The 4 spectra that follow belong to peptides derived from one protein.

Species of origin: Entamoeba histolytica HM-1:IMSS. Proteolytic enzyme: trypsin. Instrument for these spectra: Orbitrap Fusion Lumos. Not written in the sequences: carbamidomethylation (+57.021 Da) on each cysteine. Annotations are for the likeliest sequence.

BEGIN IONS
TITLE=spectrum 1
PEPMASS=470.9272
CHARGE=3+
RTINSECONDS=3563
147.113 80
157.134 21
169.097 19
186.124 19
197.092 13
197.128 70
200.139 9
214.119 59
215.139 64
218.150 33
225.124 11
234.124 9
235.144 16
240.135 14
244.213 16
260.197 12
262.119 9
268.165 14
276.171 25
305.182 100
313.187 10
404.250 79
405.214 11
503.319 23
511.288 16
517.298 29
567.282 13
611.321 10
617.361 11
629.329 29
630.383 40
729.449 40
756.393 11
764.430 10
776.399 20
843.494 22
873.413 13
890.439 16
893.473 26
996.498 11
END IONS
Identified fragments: [(305.182, "y3"), (147.113, "y1"), (404.250, "y4"), (215.139, "a2"), (218.150, "y2"), (629.329, "b5-H2O"), (893.473, "y8"), (276.171, "int(FK)"), (503.319, "y5"), (776.399, "b6-H2O"), (890.439, "b7-H2O"), (511.288, "y9++"), (405.214, "int(FKE)"), (225.124, "b2-H2O"), (617.361, "y6"), (764.430, "y7"), (262.119, "int(FN)"), (234.124, "int(FN-CO)"), (200.139, "y2-H2O")]
Top candidate: EIFKEFNVVSAK
ID confidence: confident
Apparently also in the isolation window: VNVLADALK, 2+, precursor 471.79. Ions: b2 214.119, y2 260.197, b3 313.187, y5 517.298, y6 630.383, y7 729.449, y8 843.494

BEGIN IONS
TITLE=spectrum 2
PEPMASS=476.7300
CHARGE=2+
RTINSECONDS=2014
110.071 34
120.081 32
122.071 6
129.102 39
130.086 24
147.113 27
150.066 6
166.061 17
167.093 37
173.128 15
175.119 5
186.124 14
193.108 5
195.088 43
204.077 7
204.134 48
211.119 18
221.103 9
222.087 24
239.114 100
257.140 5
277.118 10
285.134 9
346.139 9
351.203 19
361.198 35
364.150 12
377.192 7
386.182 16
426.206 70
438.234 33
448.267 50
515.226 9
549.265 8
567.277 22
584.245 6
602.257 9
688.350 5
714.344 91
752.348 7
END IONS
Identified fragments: [(239.114, "b2"), (714.344, "y6"), (426.206, "y7++"), (204.134, "y2"), (129.102, "y1-H2O"), (110.071, "immonium H"), (438.234, "y4"), (120.081, "immonium F"), (147.113, "y1"), (130.086, "y1-NH3"), (567.277, "y5"), (351.203, "y3"), (211.119, "a2"), (386.182, "b3"), (186.124, "y2-H2O"), (364.150, "int(FES)"), (277.118, "int(FE)"), (346.139, "int(FES-H2O)"), (602.257, "b5"), (285.134, "int(HF)"), (515.226, "b4"), (221.103, "b2-H2O"), (549.265, "y5-H2O"), (584.245, "b5-H2O"), (257.140, "int(HF-CO)")]
Top candidate: THFESFGK
ID confidence: confident

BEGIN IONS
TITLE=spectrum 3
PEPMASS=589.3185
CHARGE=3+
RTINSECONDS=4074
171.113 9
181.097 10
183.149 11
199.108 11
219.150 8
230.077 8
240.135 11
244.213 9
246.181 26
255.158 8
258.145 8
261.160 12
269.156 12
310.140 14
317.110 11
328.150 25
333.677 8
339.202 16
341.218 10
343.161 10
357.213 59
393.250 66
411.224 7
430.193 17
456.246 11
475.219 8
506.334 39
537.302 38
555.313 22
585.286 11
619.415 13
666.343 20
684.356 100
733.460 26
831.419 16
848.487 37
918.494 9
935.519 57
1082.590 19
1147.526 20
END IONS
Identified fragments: [(684.356, "b6"), (393.250, "y3"), (357.213, "b3"), (935.519, "y8"), (506.334, "y4"), (537.302, "b5-H2O"), (848.487, "y7"), (246.181, "y2"), (733.460, "y6"), (328.150, "int(PTE)"), (555.313, "b5"), (666.343, "b6-H2O"), (1147.526, "b10"), (1082.590, "y9"), (430.193, "int(SDNL)"), (339.202, "b3-H2O"), (831.419, "b7"), (310.140, "int(PTE-H2O)"), (619.415, "y5"), (269.156, "b5-H2O++"), (261.160, "int(IF)"), (317.110, "int(SDN)"), (240.135, "b2-H2O"), (456.246, "int(DNLI)"), (199.108, "int(PT)"), (343.161, "int(DNL)"), (181.097, "int(PT-H2O)"), (341.218, "int(NLI)"), (918.494, "y8-NH3"), (171.113, "int(PT-CO)"), (258.145, "b2"), (333.677, "b6-H2O++"), (230.077, "int(DN)"), (475.219, "int(PTEF)")]
Top candidate: KEVPTEFSDNLIFVK
ID confidence: confident

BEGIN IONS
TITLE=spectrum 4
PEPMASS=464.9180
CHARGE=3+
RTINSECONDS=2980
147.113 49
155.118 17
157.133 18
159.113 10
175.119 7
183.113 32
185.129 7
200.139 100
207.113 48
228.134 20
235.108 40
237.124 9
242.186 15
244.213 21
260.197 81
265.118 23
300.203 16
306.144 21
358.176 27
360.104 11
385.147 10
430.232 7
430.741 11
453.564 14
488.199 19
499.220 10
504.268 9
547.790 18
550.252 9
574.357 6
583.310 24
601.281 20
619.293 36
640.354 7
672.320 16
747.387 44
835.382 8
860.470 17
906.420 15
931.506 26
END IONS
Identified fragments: [(200.139, "a2"), (260.197, "y2"), (147.113, "y1"), (207.113, "int(AY-CO)"), (747.387, "y6"), (235.108, "int(AY)"), (619.293, "y5"), (931.506, "y8"), (583.310, "y10++"), (306.144, "int(AYA)"), (228.134, "b2"), (601.281, "y5-H2O"), (488.199, "int(KDED)"), (157.133, "int(LA-CO)"), (547.790, "y9++"), (860.470, "y7"), (242.186, "y2-H2O"), (430.741, "y7++"), (360.104, "int(DED)"), (504.268, "y4"), (185.129, "int(LA)")]
Top candidate: NLAYAIKDEDLK
ID confidence: confident

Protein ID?
Enhancer binding protein-2, putative (EHI_182670, C4LV48).

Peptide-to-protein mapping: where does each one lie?
THFESFGK (20-27), KEVPTEFSDNLIFVK (128-142), NLAYAIKDEDLK (143-154), EIFKEFNVVSAK (155-166).

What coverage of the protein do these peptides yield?
Coverage: 47 of 229 residues, 21%.